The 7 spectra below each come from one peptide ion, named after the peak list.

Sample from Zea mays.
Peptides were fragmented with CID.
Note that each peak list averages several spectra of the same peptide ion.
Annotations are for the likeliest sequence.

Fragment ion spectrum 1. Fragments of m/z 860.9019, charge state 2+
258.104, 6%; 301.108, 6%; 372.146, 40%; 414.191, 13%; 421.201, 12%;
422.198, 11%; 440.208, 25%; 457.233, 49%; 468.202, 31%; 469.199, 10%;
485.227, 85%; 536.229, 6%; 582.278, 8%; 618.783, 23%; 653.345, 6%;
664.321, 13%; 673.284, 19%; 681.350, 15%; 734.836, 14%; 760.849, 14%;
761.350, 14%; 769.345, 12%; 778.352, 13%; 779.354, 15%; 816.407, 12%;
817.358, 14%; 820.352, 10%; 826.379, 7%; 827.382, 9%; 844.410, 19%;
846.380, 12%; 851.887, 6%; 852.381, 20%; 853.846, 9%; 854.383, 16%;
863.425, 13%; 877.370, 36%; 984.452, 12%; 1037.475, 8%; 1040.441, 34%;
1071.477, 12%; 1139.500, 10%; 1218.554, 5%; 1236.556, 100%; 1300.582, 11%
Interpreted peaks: 421.201 [y4]; 536.229 [y5]; 673.284 [y6]; 820.352 [y7]; 877.370 [y8]; 1040.441 [y9]; 1139.500 [y10]; 1236.556 [y11]; 618.783 [y11++]; 760.849 [y14++]; 258.104 [b3]; 372.146 [b4]; 485.227 [b5]; 582.278 [b6]; 681.350 [b7]; 844.410 [b8]; 1300.582 [b12]; 734.836 [b14++]; 778.352 [b15++]; 1218.554 [y11-H2O]; 468.202 [b5-NH3]; 664.321 [b7-NH3]; 827.382 [b8-NH3]; 769.345 [b15-H2O++]; 457.233 [a5]; 653.345 [a7]; 816.407 [a8]; 851.887 [parent-H2O++]; 852.381 [parent-NH3++]; 301.108 [int(EGN)]; 414.191 [int(EGNL)]; 469.199 [b5-NH3 isotope]; 761.350 [y14++ isotope]
Suggested sequence: AEGNLPVYGFHDPASF (99%)

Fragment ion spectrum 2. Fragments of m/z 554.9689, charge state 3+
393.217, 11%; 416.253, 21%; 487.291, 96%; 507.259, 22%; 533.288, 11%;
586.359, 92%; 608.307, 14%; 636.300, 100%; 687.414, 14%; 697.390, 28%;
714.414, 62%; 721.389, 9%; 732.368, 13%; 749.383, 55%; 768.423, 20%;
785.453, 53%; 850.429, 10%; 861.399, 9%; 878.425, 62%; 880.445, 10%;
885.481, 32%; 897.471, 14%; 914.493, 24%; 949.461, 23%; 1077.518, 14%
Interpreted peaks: 416.253 [y3]; 487.291 [y4]; 586.359 [y5]; 714.414 [y6]; 785.453 [y7]; 914.493 [y8]; 393.217 [b4]; 507.259 [b5]; 636.300 [b6]; 749.383 [b7]; 878.425 [b8]; 949.461 [b9]; 1077.518 [b10]; 697.390 [y6-NH3]; 768.423 [y7-NH3]; 897.471 [y8-NH3]; 861.399 [b8-NH3]; 608.307 [a6]; 721.389 [a7]; 850.429 [a8]
Suggested sequence: AAHLNELEAQVAQLR (99%)

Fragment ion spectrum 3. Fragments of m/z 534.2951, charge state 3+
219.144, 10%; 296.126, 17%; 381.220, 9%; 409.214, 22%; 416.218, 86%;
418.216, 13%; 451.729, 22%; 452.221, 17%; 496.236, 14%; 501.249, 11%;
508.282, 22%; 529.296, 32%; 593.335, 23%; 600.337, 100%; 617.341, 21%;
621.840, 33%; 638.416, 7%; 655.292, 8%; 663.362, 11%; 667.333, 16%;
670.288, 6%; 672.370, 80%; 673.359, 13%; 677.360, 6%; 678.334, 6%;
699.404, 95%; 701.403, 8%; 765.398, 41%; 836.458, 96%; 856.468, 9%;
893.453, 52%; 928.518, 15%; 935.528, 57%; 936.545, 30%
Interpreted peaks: 416.218 [y4]; 529.296 [y5]; 600.337 [y6]; 699.404 [y7]; 836.458 [y8]; 935.528 [y9]; 672.370 [y13++]; 765.398 [b7]; 451.729 [b8++]; 663.362 [y13-H2O++]; 296.126 [int(TGH)]; 409.214 [int(TGHL)]; 936.545 [y9 isotope]
Suggested sequence: AWTGHLVHVAIPGSR (99%)

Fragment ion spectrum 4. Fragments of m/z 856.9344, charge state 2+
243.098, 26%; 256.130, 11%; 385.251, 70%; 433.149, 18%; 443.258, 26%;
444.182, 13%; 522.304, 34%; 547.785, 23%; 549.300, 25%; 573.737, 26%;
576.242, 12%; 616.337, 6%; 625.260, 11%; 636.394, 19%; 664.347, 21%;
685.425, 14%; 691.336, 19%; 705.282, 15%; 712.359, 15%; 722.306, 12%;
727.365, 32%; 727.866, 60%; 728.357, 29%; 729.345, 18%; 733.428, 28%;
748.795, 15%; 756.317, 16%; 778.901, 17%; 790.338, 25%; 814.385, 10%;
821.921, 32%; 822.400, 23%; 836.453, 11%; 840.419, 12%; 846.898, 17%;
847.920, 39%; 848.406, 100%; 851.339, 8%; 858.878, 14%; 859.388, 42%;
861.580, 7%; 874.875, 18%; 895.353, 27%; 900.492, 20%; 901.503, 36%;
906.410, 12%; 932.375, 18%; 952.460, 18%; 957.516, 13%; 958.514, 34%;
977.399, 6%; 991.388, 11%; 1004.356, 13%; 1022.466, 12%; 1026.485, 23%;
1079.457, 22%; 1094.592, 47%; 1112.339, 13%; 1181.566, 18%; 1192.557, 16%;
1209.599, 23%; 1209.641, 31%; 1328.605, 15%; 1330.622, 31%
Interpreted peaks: 385.251 [y3]; 522.304 [y4]; 900.492 [y8]; 957.516 [y9]; 1094.592 [y10]; 547.785 [y10++]; 1209.641 [y11]; 727.365 [y13++]; 756.317 [b7]; 1328.605 [b13]; 1192.557 [y11-NH3]; 847.920 [parent-H2O++]; 848.406 [parent-NH3++]; 625.260 [int(PFDHGA)]
Suggested sequence: ASTPFDHGAGHIHPLR (90%)

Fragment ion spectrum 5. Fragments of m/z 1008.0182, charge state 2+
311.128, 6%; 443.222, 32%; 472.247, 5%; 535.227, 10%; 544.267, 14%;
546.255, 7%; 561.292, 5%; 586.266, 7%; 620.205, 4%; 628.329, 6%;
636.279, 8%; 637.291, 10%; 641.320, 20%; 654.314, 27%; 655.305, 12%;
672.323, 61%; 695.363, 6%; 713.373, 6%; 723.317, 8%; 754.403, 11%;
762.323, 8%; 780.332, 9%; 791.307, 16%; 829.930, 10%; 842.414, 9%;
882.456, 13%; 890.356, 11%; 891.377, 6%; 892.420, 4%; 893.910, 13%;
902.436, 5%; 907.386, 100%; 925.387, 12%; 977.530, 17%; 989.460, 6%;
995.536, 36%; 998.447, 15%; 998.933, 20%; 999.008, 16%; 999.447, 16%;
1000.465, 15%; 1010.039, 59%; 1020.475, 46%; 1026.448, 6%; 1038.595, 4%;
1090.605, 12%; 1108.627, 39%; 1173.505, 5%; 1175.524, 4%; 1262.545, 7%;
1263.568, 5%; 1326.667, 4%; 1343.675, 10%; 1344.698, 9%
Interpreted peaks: 535.227 [y5]; 636.279 [y6]; 723.317 [y7]; 907.386 [y9]; 1020.475 [y10]; 1343.675 [y13]; 443.222 [b6]; 544.267 [b7]; 672.323 [b8]; 882.456 [b10]; 995.536 [b11]; 1108.627 [b12]; 890.356 [y9-NH3]; 1326.667 [y13-NH3]; 654.314 [b8-H2O]; 655.305 [b8-NH3]; 977.530 [b11-H2O]; 1090.605 [b12-H2O]; 999.008 [parent-H2O++]; 1344.698 [y13 isotope]
Suggested sequence: AAASAATQPLLLPSSTSTDNV (90%)

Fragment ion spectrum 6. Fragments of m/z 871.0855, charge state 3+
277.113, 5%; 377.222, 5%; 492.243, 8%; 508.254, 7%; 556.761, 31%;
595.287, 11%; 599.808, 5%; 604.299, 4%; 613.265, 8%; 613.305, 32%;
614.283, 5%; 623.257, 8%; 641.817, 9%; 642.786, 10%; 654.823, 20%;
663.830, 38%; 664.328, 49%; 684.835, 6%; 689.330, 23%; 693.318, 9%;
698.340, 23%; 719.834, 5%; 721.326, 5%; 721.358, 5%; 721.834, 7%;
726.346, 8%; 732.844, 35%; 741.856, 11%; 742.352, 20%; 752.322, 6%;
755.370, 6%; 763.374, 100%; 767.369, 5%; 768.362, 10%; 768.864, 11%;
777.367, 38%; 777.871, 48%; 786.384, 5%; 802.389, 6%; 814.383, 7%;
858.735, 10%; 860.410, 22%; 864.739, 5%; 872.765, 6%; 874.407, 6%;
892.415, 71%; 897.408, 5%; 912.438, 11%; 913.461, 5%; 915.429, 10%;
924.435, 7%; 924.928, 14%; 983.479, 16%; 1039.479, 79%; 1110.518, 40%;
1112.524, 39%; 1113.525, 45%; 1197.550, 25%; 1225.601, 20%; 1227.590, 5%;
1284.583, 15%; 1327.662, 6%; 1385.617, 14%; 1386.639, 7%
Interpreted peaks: 377.222 [y3]; 508.254 [y4]; 595.287 [y5]; 763.374 [y7]; 892.415 [y8]; 1039.479 [y9]; 1110.518 [y10]; 1197.550 [y11]; 1284.583 [y12]; 642.786 [y12++]; 1385.617 [y13]; 693.318 [y13++]; 814.383 [b7]; 1113.525 [b10]; 1327.662 [b12]; 664.328 [b12++]; 860.410 [b16++]; 924.928 [b17++]; 874.407 [y8-H2O]; 742.352 [b14-H2O++]; 777.871 [b15-H2O++]; 277.113 [int(FE)]; 1386.639 [y13 isotope]
Suggested sequence: AFHEQ[Deamidated]LSVAEITSSAFEPASMMVK (99%)

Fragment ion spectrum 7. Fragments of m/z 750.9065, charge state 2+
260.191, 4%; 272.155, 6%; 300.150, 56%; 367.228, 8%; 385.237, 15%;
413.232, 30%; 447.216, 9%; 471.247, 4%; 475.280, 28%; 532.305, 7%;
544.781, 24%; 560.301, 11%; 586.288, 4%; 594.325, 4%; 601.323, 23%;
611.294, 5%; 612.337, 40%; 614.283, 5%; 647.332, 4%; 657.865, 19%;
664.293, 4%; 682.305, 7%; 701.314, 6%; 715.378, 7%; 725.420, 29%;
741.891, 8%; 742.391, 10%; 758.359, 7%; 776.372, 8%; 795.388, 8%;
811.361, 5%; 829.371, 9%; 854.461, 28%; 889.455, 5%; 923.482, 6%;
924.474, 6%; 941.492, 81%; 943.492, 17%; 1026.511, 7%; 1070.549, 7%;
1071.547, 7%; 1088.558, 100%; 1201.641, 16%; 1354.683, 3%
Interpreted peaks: 260.191 [y2]; 475.280 [y4]; 612.337 [y5]; 725.420 [y6]; 854.461 [y7]; 941.492 [y8]; 471.247 [y8++]; 1088.558 [y9]; 544.781 [y9++]; 1201.641 [y10]; 601.323 [y10++]; 657.865 [y11++]; 715.378 [y12++]; 300.150 [b3]; 413.232 [b4]; 560.301 [b5]; 647.332 [b6]; 776.372 [b7]; 889.455 [b8]; 1026.511 [b9]; 1354.683 [b12]; 594.325 [y5-H2O]; 923.482 [y8-H2O]; 924.474 [y8-NH3]; 1070.549 [y9-H2O]; 758.359 [b7-H2O]; 272.155 [a3]; 385.237 [a4]; 532.305 [a5]; 741.891 [parent-H2O++]; 742.391 [parent-H2O++ isotope]; 1071.547 [y9-H2O isotope]
Suggested sequence: ADLIFSEIHSQIK (99%)